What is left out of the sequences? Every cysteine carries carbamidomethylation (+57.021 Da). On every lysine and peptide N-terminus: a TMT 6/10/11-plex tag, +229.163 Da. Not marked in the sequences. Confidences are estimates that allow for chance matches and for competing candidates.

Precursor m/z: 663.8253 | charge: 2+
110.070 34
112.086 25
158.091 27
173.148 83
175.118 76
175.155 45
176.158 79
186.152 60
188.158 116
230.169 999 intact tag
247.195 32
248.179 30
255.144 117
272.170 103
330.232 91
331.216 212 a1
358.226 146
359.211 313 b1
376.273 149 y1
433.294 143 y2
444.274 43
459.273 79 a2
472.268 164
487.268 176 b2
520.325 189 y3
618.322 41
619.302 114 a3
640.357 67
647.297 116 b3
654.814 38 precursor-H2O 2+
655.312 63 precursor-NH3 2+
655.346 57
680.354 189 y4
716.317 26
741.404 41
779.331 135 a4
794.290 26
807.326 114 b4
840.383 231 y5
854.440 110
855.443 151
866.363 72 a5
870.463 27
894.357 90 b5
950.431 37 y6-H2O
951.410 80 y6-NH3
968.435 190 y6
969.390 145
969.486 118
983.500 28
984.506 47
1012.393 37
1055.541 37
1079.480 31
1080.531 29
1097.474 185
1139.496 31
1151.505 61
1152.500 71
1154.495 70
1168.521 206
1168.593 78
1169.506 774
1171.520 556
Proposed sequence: EQCCSGK
Estimated probability: 0.99
Could also be: -
Modified residues: only the fixed ones; Molecular formula: C47[13C]8H93N13[15N]2O18S2; Theoretical neutral mass: 1325.6474 Da; Precursor mass error: -8.5 ppm; Explained intensity: 46%; Measured neutral mass: 1325.636 Da; Residues whose order the peaks leave open: none

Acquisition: enzyme=trypsin. The data were collected using HCD fragmentation.